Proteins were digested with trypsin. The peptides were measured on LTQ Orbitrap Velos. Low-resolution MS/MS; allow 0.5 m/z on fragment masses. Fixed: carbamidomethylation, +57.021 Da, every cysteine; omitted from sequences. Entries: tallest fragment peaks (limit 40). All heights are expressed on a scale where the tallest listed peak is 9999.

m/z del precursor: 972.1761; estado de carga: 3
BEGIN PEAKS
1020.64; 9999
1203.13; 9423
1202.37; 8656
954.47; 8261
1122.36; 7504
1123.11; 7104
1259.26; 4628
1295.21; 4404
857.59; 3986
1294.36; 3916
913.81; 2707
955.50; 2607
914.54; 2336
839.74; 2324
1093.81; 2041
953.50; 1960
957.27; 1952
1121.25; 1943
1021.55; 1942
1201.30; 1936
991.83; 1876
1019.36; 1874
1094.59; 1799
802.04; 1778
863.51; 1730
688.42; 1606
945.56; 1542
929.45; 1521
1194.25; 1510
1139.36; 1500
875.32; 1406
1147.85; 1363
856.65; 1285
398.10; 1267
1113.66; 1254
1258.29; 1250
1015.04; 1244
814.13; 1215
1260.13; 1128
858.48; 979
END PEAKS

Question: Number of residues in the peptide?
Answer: Residue count: 27.

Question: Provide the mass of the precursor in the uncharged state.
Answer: Using (m/z − 1.00728) × 3, the mass is 2913.506 Da.

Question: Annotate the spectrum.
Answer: 688.42 = y6, 814.13 = y15^2, 857.59 = y16^2 +S, 1020.64 = y20^2, 1122.36 = y22^2 +GF, 1203.13 = y23^2 +C, 1259.26 = y24^2 +L, 1294.36 = y25^2 +A, 863.51 = y25^3, 398.10 = b3 +YYA, 875.32 = b7, 1015.04 = b19^2

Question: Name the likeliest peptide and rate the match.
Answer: YYALCGFGGVLSCGLTHTAVVPLDLVK(+4)
Confidence in the match: 0.99

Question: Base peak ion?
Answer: The signal at m/z 1020.64 is annotated y20^2: the last 20 residues (GGVLSCGLTHTAVVPLDLVK), charge 2+.

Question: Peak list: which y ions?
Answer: y6, y15, y16, y20, y22, y23, y24 and y25.

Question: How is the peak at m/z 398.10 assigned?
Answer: The peak at m/z 398.10 is the ion b3, which here means the first 3 residues (YYA), charge 1+.

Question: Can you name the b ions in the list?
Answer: b3, b7 and b19.